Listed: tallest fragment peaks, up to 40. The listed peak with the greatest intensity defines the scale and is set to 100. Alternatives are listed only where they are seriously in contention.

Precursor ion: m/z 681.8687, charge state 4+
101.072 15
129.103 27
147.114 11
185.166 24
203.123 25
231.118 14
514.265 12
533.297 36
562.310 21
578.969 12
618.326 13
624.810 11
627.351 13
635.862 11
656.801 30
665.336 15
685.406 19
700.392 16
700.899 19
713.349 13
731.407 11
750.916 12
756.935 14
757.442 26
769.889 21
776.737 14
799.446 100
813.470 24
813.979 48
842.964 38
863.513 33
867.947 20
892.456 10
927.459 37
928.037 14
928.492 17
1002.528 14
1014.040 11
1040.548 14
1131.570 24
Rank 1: KAGEQLADGGLSPMVGRDEKGPTAVLK
Certainty: probable, 90%
Other contenders: nothing close
Formula: C116H198N34O39S; Monoisotopic mass: 2723.4276 Da; Share of listed intensity explained: 44%; From protein: Formate C-acetyltransferase (DEACI_0759, A0A8S0W6S0); Position in protein: 637-663; Measured neutral mass: 2723.446 Da
Matched peaks:
m/z 101.07: Imm-Q
m/z 129.10: y1-H2O
m/z 147.11: y1
m/z 514.27: b5
m/z 533.30: y15^3
m/z 562.31: y16^3
m/z 627.35: b6
m/z 635.86: y12^2
m/z 685.41: y13^2
m/z 750.92: y14^2
m/z 799.45: y15^2
m/z 842.96: y16^2
m/z 927.46: b10
m/z 1014.04: y20^2
m/z 1040.55: b11
Probably mixed in: MVEGDVISQEVR, 2+, precursor 681.34. Ions: b2 231.12, y5 618.33, y6 731.41, y9 1002.53, y10 1131.57

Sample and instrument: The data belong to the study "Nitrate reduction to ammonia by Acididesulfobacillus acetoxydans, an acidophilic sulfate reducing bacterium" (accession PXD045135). The sample was taken from Acididesulfobacillus acetoxydans. Sample details: strain: DSM 29876; material: cells; medium: anoxic basal medium with glycerol and yeast extract; time: mid-exponential phase; treatment: sulfate as electron acceptor (20 mM sulfate). Proteins were proteolysed with trypsin. Peptides were fragmented with HCD and the spectra were recorded on Orbitrap Exploris 480.